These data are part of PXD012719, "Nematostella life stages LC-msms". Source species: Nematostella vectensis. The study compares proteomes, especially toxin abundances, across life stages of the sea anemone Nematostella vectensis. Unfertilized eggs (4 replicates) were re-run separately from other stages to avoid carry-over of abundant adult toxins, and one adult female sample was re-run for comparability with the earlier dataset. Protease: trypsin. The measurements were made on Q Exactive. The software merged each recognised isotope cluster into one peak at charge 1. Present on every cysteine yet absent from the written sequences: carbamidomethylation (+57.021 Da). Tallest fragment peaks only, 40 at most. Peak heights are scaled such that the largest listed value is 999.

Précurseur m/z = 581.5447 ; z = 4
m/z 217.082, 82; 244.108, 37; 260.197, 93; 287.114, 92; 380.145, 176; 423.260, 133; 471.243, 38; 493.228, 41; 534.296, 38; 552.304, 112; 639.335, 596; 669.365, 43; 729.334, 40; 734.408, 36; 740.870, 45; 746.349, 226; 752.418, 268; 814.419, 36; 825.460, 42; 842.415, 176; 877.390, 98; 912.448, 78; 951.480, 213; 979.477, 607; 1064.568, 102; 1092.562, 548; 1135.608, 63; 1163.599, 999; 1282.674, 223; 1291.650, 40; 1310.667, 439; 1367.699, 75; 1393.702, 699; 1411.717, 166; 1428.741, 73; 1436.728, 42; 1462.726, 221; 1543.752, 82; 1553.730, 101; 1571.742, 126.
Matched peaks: 260.197 -> y2, 423.260 -> y3, 552.304 -> y4, 639.335 -> y5, 752.418 -> y6, 912.448 -> y7, 729.334 -> b6, 842.415 -> b7, 979.477 -> b8, 1092.562 -> b9, 1163.599 -> b10, 1310.667 -> b11, 1411.717 -> b12, 471.243 -> b12^3, 1571.742 -> b13, 534.296 -> y4-H2O, 734.408 -> y6-H2O, 1393.702 -> b12-H2O, 1553.730 -> b13-H2O, 814.419 -> a7, 951.480 -> a8, 1064.568 -> a9, 1135.608 -> a10, 1282.674 -> a11, 1543.752 -> a13, 217.082 -> int SE, 380.145 -> int SEY, 493.228 -> int LSEY
Best hit: MERPSQLHLAFTCLSEYLK
Probability: 99%
Mods: only the fixed ones; Chemical formula: C103H163N27O30S2; Monoisotopic mass: 2322.1501 Da; Mass error: -0.2 ppm; Bond coverage: 12 of 18; Organism: Nematostella vectensis; Measured neutral mass: 2322.150 Da